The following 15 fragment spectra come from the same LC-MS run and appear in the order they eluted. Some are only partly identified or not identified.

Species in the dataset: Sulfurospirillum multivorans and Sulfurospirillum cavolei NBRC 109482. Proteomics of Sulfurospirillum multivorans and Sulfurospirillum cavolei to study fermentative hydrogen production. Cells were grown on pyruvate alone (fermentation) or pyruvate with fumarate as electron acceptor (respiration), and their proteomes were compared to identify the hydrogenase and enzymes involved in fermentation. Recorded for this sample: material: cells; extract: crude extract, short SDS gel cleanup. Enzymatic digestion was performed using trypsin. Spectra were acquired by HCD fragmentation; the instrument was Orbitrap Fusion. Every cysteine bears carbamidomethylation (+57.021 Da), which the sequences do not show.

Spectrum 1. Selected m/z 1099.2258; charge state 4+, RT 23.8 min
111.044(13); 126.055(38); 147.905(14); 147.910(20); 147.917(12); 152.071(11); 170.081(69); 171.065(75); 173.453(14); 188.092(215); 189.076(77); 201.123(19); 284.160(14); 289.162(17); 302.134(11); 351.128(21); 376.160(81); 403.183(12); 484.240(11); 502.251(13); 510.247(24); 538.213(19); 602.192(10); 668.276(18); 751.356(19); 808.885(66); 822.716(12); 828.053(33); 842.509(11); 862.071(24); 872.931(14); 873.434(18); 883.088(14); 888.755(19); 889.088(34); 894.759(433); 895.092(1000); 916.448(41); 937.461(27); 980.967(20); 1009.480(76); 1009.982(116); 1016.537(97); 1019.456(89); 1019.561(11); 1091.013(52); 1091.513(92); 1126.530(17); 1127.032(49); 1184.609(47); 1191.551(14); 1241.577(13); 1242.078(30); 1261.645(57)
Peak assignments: -
ID: no peptide assigned

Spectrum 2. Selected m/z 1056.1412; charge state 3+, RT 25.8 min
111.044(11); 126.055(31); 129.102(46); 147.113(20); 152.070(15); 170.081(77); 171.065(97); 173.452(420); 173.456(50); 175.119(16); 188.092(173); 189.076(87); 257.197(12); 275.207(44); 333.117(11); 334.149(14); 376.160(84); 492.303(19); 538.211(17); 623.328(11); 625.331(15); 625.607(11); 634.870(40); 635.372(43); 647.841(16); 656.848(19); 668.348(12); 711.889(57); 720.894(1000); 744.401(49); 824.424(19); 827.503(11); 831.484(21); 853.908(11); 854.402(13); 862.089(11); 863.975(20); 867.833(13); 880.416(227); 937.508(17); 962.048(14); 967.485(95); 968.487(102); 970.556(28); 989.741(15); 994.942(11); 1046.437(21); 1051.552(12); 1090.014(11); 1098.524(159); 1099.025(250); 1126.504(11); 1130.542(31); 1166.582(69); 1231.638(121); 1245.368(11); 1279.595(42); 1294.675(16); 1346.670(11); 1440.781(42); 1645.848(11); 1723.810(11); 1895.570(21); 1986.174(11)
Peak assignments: -
ID: no confident match

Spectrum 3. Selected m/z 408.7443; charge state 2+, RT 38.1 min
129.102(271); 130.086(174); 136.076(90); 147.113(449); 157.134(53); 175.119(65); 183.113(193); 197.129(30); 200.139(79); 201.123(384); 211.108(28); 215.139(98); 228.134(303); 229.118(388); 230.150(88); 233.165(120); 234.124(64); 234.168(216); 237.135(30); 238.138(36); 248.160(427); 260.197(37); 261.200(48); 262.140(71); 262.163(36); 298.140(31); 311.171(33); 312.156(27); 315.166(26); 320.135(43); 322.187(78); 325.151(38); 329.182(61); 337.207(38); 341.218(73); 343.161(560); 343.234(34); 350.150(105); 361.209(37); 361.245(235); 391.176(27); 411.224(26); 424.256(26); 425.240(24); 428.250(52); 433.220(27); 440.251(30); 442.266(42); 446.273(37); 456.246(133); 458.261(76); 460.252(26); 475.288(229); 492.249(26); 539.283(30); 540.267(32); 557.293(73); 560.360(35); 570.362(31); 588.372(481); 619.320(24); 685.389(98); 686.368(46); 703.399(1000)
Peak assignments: y1 +K (147.113), y2 +T (248.160), y3 +L (361.245), y4 +N (475.288), y5 +L (588.372), y6 +D (703.399), b2 +ID (229.118), b4 +LN (456.246), y1-H2O (129.102), y1-NH3 (130.086), y2-H2O (230.150), y3-H2O (343.234), y4-NH3 (458.261), y5-H2O (570.362), y6-H2O (685.389), y6-NH3 (686.368), b2-H2O (211.108), a2 (201.123), a4 (428.250), int. LT-H2O (197.129), int. LN-CO (200.139), int. LT (215.139), int. LN (228.134), int. NLT-H2O (311.171), int. NLT (329.182), int. LNL (341.218), int. DLN (343.161), int. LNLT (442.266)
ID: IDLNLTK
Estimated confidence: very high
Alternative assignments: none in contention
Probably mixed in: AIHPAELMVDK (3+), giving y2 (262.140), b3 (322.187), y3 (361.209), y4 (492.249), b6 (619.320)

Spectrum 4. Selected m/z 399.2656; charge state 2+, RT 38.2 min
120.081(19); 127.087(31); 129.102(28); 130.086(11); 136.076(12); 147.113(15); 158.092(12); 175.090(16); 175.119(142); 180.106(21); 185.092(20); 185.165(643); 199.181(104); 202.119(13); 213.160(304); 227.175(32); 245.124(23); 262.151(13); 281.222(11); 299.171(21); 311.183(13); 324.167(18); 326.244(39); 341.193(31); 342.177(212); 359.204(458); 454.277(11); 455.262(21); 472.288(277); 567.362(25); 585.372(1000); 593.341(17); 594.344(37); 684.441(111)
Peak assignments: y1 +R (175.119), y2 +S (262.151), y3 +P (359.204), y4 +I (472.288), y5 +I (585.372), y6 +V (684.441), b2 +LV (213.160), b3 +I (326.244), y1-NH3 (158.092), y2-NH3 (245.124), y3-H2O (341.193), y3-NH3 (342.177), y4-H2O (454.277), y4-NH3 (455.262), y5-H2O (567.362), a2 (185.165), int. PS (185.092), int. II-CO (199.181), int. II (227.175)
ID: LVIIPSR
Estimated confidence: very high
Alternative assignments: none in contention

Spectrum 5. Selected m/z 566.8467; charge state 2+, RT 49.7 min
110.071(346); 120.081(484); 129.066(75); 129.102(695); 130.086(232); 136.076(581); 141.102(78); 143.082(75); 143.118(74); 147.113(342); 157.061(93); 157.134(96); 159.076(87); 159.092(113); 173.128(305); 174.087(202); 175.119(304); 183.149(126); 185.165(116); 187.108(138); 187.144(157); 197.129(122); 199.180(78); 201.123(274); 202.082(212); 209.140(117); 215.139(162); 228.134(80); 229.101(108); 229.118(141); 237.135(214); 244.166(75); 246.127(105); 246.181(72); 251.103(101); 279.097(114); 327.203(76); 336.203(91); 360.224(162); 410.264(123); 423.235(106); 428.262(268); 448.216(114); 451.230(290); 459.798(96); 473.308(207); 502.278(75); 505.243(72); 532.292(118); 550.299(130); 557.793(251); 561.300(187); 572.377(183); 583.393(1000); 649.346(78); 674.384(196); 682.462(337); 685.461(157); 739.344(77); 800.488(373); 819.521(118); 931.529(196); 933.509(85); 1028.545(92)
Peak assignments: y1 +K (147.113), y4 +LGR (473.308), y5 +V (572.377), y6 +I (685.461), b4 (448.216), b5 +I (561.300), y1-H2O (129.102), y1-NH3 (130.086), Y immonium (136.076)
ID: YGINIVLGRK
Estimated confidence: low
Alternative assignments: none in contention

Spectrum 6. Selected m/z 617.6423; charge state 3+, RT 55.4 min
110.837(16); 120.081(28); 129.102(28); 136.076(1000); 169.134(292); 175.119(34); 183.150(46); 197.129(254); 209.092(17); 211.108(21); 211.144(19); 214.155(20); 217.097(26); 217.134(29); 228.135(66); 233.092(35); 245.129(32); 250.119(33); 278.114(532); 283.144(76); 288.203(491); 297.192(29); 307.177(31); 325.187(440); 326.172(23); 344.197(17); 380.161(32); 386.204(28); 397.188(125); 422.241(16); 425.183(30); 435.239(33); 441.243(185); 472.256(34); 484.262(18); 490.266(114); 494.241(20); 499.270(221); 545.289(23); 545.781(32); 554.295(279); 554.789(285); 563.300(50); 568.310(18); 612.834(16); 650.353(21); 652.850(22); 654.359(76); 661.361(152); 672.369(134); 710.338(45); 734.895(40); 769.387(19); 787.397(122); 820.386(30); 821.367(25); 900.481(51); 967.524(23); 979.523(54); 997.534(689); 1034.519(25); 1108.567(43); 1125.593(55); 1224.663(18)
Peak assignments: -
ID: none found

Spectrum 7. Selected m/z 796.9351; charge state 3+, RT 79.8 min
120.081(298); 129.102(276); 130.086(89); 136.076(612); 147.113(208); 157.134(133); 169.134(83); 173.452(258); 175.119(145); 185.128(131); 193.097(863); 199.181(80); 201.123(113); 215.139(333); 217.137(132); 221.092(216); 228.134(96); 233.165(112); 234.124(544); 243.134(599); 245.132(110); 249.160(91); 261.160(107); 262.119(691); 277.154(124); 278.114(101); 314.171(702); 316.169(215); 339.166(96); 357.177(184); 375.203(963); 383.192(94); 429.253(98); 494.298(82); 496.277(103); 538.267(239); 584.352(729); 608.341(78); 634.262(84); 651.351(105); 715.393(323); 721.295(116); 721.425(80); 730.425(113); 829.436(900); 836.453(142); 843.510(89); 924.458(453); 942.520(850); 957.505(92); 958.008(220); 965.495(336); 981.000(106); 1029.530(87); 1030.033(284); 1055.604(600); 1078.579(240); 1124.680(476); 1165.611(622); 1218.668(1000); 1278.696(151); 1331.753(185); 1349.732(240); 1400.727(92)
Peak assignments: -
ID: not identified

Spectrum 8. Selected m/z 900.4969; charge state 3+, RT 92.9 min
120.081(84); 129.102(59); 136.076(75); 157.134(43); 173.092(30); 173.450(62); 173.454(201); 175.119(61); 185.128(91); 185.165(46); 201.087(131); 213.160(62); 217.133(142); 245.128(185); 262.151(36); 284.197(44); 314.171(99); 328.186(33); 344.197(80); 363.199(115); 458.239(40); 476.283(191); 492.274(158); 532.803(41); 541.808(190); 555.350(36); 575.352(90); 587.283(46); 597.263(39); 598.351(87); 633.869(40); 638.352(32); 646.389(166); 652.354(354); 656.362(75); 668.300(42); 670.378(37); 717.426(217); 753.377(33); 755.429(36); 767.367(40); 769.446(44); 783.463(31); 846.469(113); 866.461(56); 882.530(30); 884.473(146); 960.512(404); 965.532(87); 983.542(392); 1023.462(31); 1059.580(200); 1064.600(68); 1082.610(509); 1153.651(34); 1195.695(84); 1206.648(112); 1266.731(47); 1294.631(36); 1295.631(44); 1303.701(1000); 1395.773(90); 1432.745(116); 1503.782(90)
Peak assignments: -
ID: unidentified

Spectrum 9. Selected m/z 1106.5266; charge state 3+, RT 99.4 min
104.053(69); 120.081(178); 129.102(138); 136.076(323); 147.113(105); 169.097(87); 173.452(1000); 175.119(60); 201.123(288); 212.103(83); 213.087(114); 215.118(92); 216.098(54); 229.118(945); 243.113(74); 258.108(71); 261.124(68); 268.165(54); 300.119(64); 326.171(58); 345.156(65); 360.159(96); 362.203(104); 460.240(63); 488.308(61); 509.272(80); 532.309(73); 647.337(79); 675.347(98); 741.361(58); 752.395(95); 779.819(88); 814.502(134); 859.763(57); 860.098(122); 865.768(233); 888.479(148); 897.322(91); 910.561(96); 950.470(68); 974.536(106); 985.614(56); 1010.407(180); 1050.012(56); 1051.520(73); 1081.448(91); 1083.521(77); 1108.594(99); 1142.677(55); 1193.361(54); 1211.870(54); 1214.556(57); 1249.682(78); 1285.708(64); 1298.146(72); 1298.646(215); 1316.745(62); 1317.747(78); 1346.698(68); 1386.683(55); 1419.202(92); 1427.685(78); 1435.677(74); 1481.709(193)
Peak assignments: -
ID: unknown

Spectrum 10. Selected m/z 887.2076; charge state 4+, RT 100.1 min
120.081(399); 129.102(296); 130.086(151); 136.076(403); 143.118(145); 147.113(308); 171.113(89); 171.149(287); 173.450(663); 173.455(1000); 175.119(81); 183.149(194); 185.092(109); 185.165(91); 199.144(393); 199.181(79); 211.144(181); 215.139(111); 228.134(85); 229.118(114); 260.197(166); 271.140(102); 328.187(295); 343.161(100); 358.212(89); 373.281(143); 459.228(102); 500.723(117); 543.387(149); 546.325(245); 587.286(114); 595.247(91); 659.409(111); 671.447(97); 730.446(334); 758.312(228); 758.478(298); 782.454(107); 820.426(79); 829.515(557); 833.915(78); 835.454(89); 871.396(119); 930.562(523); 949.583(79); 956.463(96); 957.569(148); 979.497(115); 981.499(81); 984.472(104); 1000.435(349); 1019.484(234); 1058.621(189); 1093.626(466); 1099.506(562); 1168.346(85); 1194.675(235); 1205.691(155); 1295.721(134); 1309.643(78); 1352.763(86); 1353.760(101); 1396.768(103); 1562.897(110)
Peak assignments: -
ID: no confident match

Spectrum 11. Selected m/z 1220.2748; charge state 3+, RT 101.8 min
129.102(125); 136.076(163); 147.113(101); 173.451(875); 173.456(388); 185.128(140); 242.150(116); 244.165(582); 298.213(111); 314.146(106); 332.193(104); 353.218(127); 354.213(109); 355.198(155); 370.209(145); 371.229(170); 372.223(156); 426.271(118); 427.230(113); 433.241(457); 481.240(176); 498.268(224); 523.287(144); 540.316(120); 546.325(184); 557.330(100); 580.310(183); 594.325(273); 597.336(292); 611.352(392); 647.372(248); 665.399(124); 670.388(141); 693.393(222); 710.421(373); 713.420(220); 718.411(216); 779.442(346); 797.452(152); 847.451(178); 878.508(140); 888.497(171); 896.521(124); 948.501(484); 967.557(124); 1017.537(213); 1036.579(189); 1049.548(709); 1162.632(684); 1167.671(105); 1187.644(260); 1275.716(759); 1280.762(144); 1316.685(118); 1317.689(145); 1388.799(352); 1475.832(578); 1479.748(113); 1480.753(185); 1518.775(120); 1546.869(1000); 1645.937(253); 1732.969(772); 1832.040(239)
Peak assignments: -
ID: unassigned

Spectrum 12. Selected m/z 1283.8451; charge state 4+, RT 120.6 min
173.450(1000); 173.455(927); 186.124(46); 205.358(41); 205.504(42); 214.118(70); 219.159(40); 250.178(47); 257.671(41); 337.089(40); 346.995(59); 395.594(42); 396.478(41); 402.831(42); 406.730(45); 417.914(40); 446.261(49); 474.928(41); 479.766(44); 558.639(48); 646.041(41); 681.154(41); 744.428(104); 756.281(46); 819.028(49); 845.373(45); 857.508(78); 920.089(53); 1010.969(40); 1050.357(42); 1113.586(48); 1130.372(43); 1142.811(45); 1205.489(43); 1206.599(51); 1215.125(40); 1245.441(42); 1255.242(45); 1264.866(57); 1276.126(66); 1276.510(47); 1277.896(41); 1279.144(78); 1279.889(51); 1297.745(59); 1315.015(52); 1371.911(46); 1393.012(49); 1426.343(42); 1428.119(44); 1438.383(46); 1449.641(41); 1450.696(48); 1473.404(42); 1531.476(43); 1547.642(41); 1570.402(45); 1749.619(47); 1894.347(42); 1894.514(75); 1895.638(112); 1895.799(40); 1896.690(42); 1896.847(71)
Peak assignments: -
ID: unassigned

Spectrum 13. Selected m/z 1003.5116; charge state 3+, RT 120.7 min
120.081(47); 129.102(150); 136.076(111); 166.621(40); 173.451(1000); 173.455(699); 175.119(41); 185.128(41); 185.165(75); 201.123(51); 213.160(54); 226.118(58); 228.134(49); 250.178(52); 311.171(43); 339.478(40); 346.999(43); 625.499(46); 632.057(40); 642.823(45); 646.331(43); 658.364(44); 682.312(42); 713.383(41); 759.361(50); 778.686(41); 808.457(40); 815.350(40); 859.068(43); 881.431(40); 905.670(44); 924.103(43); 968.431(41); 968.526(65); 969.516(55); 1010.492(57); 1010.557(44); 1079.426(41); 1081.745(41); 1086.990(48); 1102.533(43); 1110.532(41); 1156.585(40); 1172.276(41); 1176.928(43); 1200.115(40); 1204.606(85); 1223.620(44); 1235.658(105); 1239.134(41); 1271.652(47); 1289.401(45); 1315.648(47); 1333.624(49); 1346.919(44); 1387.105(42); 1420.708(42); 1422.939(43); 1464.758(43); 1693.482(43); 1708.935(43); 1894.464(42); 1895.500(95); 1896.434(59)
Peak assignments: -
ID: no confident match

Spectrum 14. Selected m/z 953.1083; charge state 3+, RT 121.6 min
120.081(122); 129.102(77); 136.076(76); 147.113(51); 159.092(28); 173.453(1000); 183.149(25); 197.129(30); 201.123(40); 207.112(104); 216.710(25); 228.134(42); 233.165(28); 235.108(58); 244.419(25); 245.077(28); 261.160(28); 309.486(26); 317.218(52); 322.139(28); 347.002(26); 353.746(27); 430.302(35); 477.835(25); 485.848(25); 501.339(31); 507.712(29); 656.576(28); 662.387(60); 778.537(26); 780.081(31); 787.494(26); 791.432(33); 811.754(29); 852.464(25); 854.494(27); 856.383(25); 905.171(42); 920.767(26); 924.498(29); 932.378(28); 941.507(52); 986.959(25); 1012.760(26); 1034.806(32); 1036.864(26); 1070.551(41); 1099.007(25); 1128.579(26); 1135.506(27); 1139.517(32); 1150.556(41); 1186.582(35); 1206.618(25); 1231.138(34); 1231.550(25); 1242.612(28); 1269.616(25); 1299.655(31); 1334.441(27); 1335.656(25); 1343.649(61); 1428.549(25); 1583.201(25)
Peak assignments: -
ID: no peptide assigned

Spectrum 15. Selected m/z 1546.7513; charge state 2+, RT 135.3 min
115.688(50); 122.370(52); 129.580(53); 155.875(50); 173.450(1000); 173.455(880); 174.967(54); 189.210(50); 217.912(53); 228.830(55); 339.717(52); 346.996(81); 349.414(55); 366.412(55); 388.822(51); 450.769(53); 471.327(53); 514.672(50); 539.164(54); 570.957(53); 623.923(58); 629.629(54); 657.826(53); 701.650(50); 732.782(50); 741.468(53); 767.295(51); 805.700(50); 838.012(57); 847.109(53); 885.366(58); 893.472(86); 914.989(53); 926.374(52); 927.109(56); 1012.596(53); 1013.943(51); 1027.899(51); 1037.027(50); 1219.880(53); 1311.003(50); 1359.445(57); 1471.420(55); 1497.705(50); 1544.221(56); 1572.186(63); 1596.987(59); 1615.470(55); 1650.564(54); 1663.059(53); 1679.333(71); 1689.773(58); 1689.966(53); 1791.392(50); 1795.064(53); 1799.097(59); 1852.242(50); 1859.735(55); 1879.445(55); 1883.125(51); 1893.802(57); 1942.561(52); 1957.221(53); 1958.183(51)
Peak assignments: -
ID: no confident match